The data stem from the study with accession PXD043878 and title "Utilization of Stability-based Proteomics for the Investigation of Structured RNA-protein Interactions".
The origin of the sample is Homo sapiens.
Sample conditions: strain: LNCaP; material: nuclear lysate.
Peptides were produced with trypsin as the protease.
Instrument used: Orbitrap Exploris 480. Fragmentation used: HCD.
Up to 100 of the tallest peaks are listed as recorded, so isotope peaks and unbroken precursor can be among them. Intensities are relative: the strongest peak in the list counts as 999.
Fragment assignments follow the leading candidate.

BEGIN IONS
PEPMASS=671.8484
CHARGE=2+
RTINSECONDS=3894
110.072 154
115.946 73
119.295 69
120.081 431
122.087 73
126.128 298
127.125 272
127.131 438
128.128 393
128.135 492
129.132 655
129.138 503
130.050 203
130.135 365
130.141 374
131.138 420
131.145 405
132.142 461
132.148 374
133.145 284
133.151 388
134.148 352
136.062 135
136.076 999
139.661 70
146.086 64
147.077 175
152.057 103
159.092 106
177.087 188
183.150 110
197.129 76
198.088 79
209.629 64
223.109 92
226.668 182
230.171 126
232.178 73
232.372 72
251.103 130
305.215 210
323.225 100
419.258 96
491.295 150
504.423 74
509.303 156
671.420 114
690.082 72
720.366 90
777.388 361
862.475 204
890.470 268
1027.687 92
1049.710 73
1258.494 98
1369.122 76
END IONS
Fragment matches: y2 (177.087), b1 (491.295), b4 (720.366), b5 (777.388), b6 (890.470), a6 (862.475), Imm-Y (136.076), Imm-W (159.092), intact tag (305.215), tag reporter (126.128), tag reporter (127.125), tag reporter (127.131), tag reporter (128.128), tag reporter (128.135), tag reporter (129.132), tag reporter (129.138), tag reporter (130.135), tag reporter (130.141), tag reporter (131.138), tag reporter (131.145), tag reporter (132.142), tag reporter (132.148), tag reporter (133.145), tag reporter (133.151), tag reporter (134.148)
Best match: (tmtpro)-WGGDGLLYSA, 0.99
PTMs: a TMTpro tag on the N-terminus | Chemical formula: C56[13C]7H92N12[15N]2O18 | Calculated monoisotopic mass: 1341.6890 Da | Intensity explained: 72% | Protein's organism: Homo sapiens | Observed mass: 1341.682 Da